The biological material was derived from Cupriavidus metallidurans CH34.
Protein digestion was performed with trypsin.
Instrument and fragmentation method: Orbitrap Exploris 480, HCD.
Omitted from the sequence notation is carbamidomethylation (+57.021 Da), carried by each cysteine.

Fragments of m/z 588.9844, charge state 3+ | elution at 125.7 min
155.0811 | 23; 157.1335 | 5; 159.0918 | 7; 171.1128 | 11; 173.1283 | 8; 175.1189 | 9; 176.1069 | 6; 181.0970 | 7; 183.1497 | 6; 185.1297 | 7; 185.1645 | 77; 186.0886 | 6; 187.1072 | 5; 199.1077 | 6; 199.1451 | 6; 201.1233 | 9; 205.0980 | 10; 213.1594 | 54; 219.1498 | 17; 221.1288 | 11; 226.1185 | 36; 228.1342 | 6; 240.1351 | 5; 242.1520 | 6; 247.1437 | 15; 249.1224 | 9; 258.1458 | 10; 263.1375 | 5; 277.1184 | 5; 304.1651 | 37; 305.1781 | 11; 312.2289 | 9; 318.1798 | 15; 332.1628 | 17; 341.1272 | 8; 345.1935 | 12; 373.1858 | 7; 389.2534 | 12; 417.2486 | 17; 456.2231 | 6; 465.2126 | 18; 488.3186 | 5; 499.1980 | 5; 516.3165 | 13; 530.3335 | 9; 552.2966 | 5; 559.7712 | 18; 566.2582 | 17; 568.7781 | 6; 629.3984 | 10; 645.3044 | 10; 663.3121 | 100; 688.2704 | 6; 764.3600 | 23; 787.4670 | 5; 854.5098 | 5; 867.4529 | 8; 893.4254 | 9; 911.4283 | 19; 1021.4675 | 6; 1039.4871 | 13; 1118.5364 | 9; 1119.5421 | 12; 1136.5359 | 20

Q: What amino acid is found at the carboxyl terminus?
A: K, that is, lysine.

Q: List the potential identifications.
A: IVVFGLPGAFTPTCSAK
ID confidence: very high, 99%

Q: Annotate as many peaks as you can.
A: 663.31 y6; 185.16 a2; 213.16 b2; 304.17 int VFG; 226.12 int PGA; 155.08 int PG; 764.36 y7; 1136.54 y11; 911.43 y8; 465.21 y4; 559.77 y11-H2O^2; 417.25 int VFGL; 219.15 int VF-CO; 566.26 y5; 332.16 y6^2; 247.14 int VF; 318.18 int FGL; 516.32 b5; 1039.49 y10; 1119.54 y11-H2O M+1; 171.11 int GL; 305.18 y3; 221.13 int FT-CO; 205.10 int FG; 629.40 b6; 645.30 y6-H2O; 1118.54 y11-H2O; 893.43 y8-H2O; 201.12 y2-NH3; 249.12 int FT; 312.23 b3; 373.19 int PGAF; 181.10 int TP-H2O; 199.15 int VV; 456.22 y8^2; 199.11 int TP; 1021.47 y10-H2O; 568.78 y11^2; 854.51 b9

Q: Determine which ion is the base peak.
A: Peak m/z 663.3121 -> y6: the last 6 residues (PTCSAK), charge 1+.